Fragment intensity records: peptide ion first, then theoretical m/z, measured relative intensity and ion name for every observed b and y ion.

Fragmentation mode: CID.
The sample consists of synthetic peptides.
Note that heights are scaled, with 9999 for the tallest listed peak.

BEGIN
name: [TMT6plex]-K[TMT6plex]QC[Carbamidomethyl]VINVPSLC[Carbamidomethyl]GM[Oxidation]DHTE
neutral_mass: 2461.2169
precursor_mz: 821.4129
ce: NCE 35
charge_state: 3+
mz | Abundance | assignment
---: | ---: | ---:
1488.646 | 128 | y13+
1375.562 | 128 | y12+
1300.781 | 769 | b7+
1261.519 | 256 | y11+
1201.713 | 256 | b6+
1162.450 | 2693 | y10+
1158.089 | 384 | b16++
1107.565 | 641 | b15++
1087.670 | 384 | b5+
1065.398 | 128 | y9+
1039.036 | 1153 | b14++
981.522 | 256 | b13++
978.366 | 769 | y8+
974.586 | 897 | b4+
908.005 | 384 | b12++
879.494 | 897 | b11++
875.517 | 256 | b3+
865.281 | 384 | y7+
794.361 | 5639 | y14++
744.827 | 513 | y13++
742.937 | 1666 | b9++
715.487 | 641 | b2+
705.251 | 513 | y6+
699.421 | 641 | b8++
650.894 | 9999 | b7++
648.229 | 256 | y5+
631.263 | 256 | y11++
601.360 | 4743 | b6++
587.428 | 897 | b1+
544.339 | 1538 | b5++
487.797 | 1282 | b4++
438.262 | 513 | b3++
386.167 | 513 | y3+
358.247 | 128 | b2++
END

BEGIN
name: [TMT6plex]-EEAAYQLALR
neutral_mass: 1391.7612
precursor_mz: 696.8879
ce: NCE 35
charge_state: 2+
mz | Abundance | assignment
---: | ---: | ---:
1218.657 | 3200 | b9+
1105.573 | 4599 | b8+
1034.536 | 8500 | b7+
921.452 | 7597 | b6+
905.520 | 7001 | y8+
834.483 | 3100 | y7+
793.393 | 3401 | b5+
763.446 | 2900 | y6+
630.330 | 9999 | b4+
600.383 | 1999 | y5+
559.292 | 3601 | b3+
517.785 | 2700 | y9++
488.255 | 5497 | b2+
472.324 | 1100 | y4+
453.264 | 300 | y8++
417.745 | 400 | y7++
359.213 | 4199 | b1+
300.695 | 400 | y5++
288.203 | 500 | y2+
END

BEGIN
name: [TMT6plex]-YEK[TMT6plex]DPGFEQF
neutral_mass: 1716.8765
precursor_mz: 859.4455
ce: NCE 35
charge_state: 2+
mz | Abundance | assignment
---: | ---: | ---:
1424.746 | 300 | b8+
1325.657 | 200 | y9+
1295.704 | 300 | b7+
1196.615 | 300 | y8+
1148.635 | 100 | b6+
994.561 | 9999 | b4+
879.534 | 400 | b3+
839.357 | 300 | y7+
776.906 | 2900 | b9++
724.330 | 5600 | y6+
712.877 | 2300 | b8++
648.355 | 1000 | b7++
574.821 | 400 | b6++
546.310 | 100 | b5++
522.276 | 400 | b2+
393.234 | 200 | b1+
END

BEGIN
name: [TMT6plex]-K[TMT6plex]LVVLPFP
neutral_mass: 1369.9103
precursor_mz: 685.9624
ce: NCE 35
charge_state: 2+
mz | Abundance | assignment
---: | ---: | ---:
1255.854 | 100 | b7+
1011.733 | 5000 | b5+
898.649 | 1400 | b4+
799.581 | 500 | b3+
700.512 | 100 | b2+
628.431 | 9999 | b7++
587.428 | 200 | b1+
554.897 | 1300 | b6++
506.370 | 7597 | b5++
473.276 | 400 | y4+
449.828 | 2700 | b4++
360.192 | 1000 | y3+
263.139 | 200 | y2+
END

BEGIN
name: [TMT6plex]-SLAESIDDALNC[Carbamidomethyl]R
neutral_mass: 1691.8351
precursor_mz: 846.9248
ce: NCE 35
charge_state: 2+
mz | Abundance | assignment
---: | ---: | ---:
1518.731 | 300 | b12+
1376.647 | 800 | y12+
1358.700 | 500 | b11+
1263.563 | 1300 | y11+
1244.657 | 800 | b10+
1192.526 | 1100 | y10+
1131.573 | 1000 | b9+
1063.484 | 2400 | y9+
1060.536 | 7699 | b8+
976.452 | 600 | y8+
945.509 | 4499 | b7+
863.368 | 900 | y7+
830.482 | 600 | b6+
748.341 | 4899 | y6+
717.398 | 1300 | b5+
633.314 | 9999 | y5+
630.366 | 2700 | b4+
562.277 | 300 | y4+
501.323 | 1500 | b3+
449.193 | 200 | y3+
432.187 | 500 | y7++
430.286 | 1200 | b2+
335.150 | 200 | y2+
317.202 | 900 | b1+
END

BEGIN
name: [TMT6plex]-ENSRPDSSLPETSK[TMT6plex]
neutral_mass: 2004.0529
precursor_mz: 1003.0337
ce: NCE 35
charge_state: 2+
mz | Abundance | assignment
---: | ---: | ---:
1646.855 | 100 | y13+
1629.792 | 200 | b13+
1542.760 | 100 | b12+
1532.812 | 100 | y12+
1441.712 | 1000 | b11+
1289.679 | 1500 | y10+
1215.617 | 1500 | b9+
1102.533 | 300 | b8+
1077.599 | 8500 | y8+
1015.501 | 200 | b7+
990.567 | 200 | y7+
928.469 | 9999 | b6+
903.535 | 700 | y6+
823.931 | 2900 | y13++
815.400 | 1000 | b13++
813.442 | 200 | b5+
790.451 | 4599 | y5+
771.883 | 200 | b12++
766.910 | 300 | y12++
723.393 | 200 | y11++
721.360 | 400 | b11++
716.389 | 1200 | b4+
693.398 | 200 | y4+
656.838 | 200 | b10++
564.355 | 1999 | y3+
560.288 | 300 | b3+
473.256 | 300 | b2+
463.308 | 800 | y2+
376.276 | 600 | y1+
359.213 | 300 | b1+
END

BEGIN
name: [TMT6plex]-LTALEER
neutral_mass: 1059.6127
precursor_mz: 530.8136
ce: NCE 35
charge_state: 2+
mz | Abundance | assignment
---: | ---: | ---:
886.508 | 2800 | b6+
757.466 | 9999 | b5+
718.373 | 1500 | y6+
628.423 | 1800 | b4+
617.325 | 400 | y5+
546.288 | 100 | y4+
515.339 | 900 | b3+
444.302 | 400 | b2+
343.254 | 800 | b1+
304.162 | 7402 | y2+
175.119 | 1500 | y1+
END

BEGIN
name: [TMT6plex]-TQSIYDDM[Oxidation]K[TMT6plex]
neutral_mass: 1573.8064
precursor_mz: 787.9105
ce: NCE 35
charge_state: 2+
mz | Abundance | assignment
---: | ---: | ---:
1244.603 | 300 | y8+
1199.545 | 300 | b8+
1116.544 | 700 | y7+
1052.510 | 9999 | b7+
1029.512 | 400 | y6+
937.483 | 6498 | b6+
916.428 | 1500 | y5+
822.456 | 900 | b5+
753.365 | 800 | y4+
659.393 | 2199 | b4+
638.338 | 3501 | y3+
546.308 | 1200 | b3+
523.311 | 4899 | y2+
459.276 | 7201 | b2+
377.186 | 100 | y4++
376.276 | 700 | y1+
331.218 | 700 | b1+
END

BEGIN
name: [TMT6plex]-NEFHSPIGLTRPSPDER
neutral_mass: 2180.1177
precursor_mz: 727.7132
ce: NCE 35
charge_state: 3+
mz | Abundance | assignment
---: | ---: | ---:
1004.010 | 500 | b16++
939.489 | 9999 | b15++
854.942 | 200 | y15++
844.415 | 200 | b5+
781.408 | 200 | y14++
757.383 | 200 | b4+
741.407 | 300 | b11++
712.878 | 200 | y13++
700.326 | 400 | y6+
669.362 | 200 | y12++
620.324 | 200 | b3+
473.256 | 300 | b2+
304.162 | 1800 | y2+
END

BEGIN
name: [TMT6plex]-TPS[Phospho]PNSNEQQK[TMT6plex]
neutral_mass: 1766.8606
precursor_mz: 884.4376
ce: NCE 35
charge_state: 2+
mz | Abundance | assignment
---: | ---: | ---:
1437.657 | 2700 | y10+
1392.599 | 300 | b10+
1340.604 | 1800 | y9+
1264.541 | 200 | b9+
1173.606 | 9901 | y8+
1136.482 | 300 | b8+
1076.553 | 100 | y7+
1007.440 | 100 | b7+
962.510 | 800 | y6+
875.478 | 9999 | y5+
806.365 | 1500 | b5+
761.435 | 900 | y4+
719.332 | 1600 | y10++
692.322 | 200 | b4+
670.806 | 1700 | y9++
632.393 | 1300 | y3+
595.269 | 500 | b3+
587.307 | 200 | y8++
538.780 | 200 | y7++
504.334 | 700 | y2+
428.271 | 200 | b2+
376.276 | 800 | y1+
331.218 | 2800 | b1+
END

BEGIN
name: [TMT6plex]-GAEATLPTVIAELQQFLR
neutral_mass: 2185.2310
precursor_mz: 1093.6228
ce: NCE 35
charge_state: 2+
mz | Abundance | assignment
---: | ---: | ---:
1829.017 | 500 | y16+
1699.974 | 800 | y15+
1628.937 | 1000 | y14+
1623.916 | 300 | b14+
1527.889 | 1600 | y13+
1495.857 | 300 | b13+
1414.805 | 9999 | y12+
1382.773 | 1100 | b12+
1253.730 | 100 | b11+
1216.705 | 700 | y10+
1182.693 | 800 | b10+
1117.636 | 1100 | y9+
1069.609 | 700 | b9+
1004.552 | 1400 | y8+
970.541 | 400 | b8+
950.531 | 300 | y17++
933.515 | 1000 | y7+
915.012 | 500 | y16++
869.493 | 200 | b7+
804.473 | 1200 | y6+
772.440 | 4199 | b6+
764.448 | 400 | y13++
691.389 | 400 | y5+
659.356 | 4799 | b5+
563.330 | 200 | y4+
559.322 | 400 | y9++
558.308 | 2099 | b4+
487.271 | 2400 | b3+
435.271 | 200 | y3+
358.229 | 400 | b2+
END

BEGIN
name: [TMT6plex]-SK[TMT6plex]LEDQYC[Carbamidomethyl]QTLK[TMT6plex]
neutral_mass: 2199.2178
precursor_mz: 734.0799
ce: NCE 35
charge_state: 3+
mz | Abundance | assignment
---: | ---: | ---:
1482.766 | 100 | b8+
1322.736 | 400 | b7+
1284.646 | 300 | y8+
1169.619 | 2400 | y7+
1159.672 | 300 | b6+
1041.560 | 600 | y6+
1031.614 | 500 | b5+
942.519 | 200 | y11++
916.587 | 300 | b4+
912.982 | 800 | b11++
878.497 | 1600 | y5+
856.440 | 1400 | b10++
805.916 | 1400 | b9++
787.544 | 100 | b3+
741.887 | 600 | b8++
718.466 | 1300 | y4+
674.460 | 100 | b2+
661.871 | 1899 | b7++
590.407 | 2099 | y3+
580.340 | 2800 | b6++
516.310 | 9999 | b5++
489.360 | 1700 | y2+
458.797 | 1100 | b4++
439.752 | 200 | y5++
394.276 | 200 | b3++
376.276 | 1600 | y1+
337.734 | 200 | b2++
END